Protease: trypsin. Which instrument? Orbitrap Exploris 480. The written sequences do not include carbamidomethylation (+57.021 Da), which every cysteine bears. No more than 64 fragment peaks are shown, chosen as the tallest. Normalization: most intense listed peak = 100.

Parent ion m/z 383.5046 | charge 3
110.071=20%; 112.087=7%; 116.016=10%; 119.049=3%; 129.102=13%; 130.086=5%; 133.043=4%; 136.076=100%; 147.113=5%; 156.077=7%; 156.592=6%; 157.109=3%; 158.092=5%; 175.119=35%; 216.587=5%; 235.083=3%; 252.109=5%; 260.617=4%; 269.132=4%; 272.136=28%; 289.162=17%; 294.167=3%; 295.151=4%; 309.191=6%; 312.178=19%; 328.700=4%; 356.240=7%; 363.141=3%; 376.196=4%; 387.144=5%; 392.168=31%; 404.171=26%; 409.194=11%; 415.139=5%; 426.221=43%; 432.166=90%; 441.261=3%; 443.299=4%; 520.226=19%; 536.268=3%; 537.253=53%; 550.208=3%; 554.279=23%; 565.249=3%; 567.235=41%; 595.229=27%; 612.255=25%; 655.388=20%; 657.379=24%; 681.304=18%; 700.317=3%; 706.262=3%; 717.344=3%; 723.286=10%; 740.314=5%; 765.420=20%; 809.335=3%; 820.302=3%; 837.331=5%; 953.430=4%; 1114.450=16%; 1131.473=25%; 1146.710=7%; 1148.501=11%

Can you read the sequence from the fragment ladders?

For precursor m/z 383.5046 and charge 3+: neutral mass 1147.492 Da.

y ions read from the C-terminal end; the starting point is water plus a proton (19.018):
y1 175.119: +156.101 = R
y2 312.178: +137.059 = H
y3 426.221: +114.043 = N
y4 554.279: +128.058 = Q
y5 717.344: +163.065 = Y
Between the last y ion and the whole peptide (MH+): 431.16 = a gap of unknown composition

Beginning at a proton (1.007), read the b ions from the N-terminus:
b2 272.136: +271.129 = maybe D + R; order not shown
b3 432.166: +160.030 = C(+57.02)
b4 595.229: +163.063 = Y
b5 723.286: +128.057 = Q
b6 837.331: +114.045 = N
Going from the last b ion to the whole peptide (MH+ minus water): 293.16 = maybe H + R; order not shown

Reading, N- to C-terminus: {271.129}CYQNHR (unresolved stretches are given as masses).

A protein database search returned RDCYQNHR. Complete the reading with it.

271.129: RD, 271.128 by calculation
Total: 1147.494 Da calculated, 1147.492 Da from the precursor.

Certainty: 99%
Peaks accounted for: {"175.119": "y_1", "312.178": "y_2", "156.592": "y_2^2+", "426.221": "y_3", "554.279": "y_4", "717.344": "y_5", "272.136": "b_2", "432.166": "b_3", "216.587": "b_3^2+", "595.229": "b_4", "723.286": "b_5", "837.331": "b_6", "157.109": "y_1-18", "158.092": "y_1-17", "294.167": "y_2-18", "295.151": "y_2-17", "409.194": "y_3-17", "536.268": "y_4-18", "537.253": "y_4-17", "269.132": "y_4-17^2+", "700.317": "y_5-17", "415.139": "b_3-17", "706.262": "b_5-17", "820.302": "b_6-17", "404.171": "a_3", "567.235": "a_4", "809.335": "a_6", "1148.501": "precursor", "252.109": "int. NH", "110.071": "immonium H", "112.087": "immonium R-17", "133.043": "immonium C(cam)", "136.076": "immonium Y"}